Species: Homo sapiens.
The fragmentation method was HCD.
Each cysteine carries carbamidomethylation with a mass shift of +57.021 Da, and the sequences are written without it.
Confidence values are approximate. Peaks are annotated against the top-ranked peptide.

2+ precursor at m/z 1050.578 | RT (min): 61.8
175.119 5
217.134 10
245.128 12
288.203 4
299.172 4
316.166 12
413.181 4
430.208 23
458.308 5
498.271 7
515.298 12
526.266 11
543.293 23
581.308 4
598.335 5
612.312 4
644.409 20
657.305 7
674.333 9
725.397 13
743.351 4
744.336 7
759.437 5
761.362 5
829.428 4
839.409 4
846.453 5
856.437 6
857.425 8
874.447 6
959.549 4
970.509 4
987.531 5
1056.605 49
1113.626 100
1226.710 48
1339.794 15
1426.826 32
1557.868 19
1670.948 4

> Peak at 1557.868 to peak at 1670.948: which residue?
Difference 113.080, in line with leucine or isoleucine (L/I) (residue mass 113.084).

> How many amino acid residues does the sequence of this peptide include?
Peptide length = 20 residues.

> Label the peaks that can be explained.
y1 at 175.119, y2 at 288.203, y4 at 458.308, y6 at 644.409, y7 at 759.437, y9 at 959.549, y10 at 1056.605, y11 at 1113.626, y12 at 1226.710, y13 at 1339.794, y14 at 1426.826, y15 at 1557.868, y16 at 1670.948, b2 at 245.128, b3 at 316.166, b4 at 430.208, b5 at 543.293, b6 at 674.333, b7 at 761.362, b8 at 874.447, b9 at 987.531, b4-NH3 at 413.181, b5-NH3 at 526.266, b6-NH3 at 657.305, b7-H2O at 743.351, b7-NH3 at 744.336, b8-H2O at 856.437, b8-NH3 at 857.425, b9-NH3 at 970.509, a2 at 217.134, a5 at 515.298, a8 at 846.453, int ANL at 299.172

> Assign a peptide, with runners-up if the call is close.
PFANLMSLLGPSIDSVAVLR
Conf.: 99%
Next best: none found